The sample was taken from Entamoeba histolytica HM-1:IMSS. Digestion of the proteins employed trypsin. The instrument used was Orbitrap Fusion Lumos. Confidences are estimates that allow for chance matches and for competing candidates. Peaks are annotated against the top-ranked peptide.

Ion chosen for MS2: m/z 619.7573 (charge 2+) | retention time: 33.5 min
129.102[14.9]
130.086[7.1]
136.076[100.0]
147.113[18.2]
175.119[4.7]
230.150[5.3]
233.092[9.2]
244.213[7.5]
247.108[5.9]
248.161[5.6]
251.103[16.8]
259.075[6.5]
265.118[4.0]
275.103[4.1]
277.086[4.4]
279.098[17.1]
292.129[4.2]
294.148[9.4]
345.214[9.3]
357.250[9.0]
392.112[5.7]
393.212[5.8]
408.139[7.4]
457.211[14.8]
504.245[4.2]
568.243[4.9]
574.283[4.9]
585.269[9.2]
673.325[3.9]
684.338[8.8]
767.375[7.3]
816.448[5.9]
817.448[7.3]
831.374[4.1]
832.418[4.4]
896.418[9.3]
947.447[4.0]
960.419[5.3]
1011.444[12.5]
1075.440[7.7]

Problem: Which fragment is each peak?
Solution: y1 at 147.113; y2 at 294.148; y3 at 457.211; y4 at 585.269; y5 at 684.338; y6 at 831.374; y7 at 960.419; y8 at 1075.440; b2 at 279.098; b3 at 408.139; y1-H2O at 129.102; y1-NH3 at 130.086; y2-CH4SO at 230.150; y3-CH4SO at 393.212; y4-NH3 at 568.243; y6-CH4SO at 767.375; y7-CH4SO at 896.418; y8-CH4SO at 1011.444; a2 at 251.103; int(EM(ox)-H2O) at 259.075; int(EM(ox)) at 277.086; int(QY) at 292.129; int(DEM(ox)) at 392.112; Y immonium at 136.076

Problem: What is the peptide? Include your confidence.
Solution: YDEM(ox)VQYM(ox)K (confident)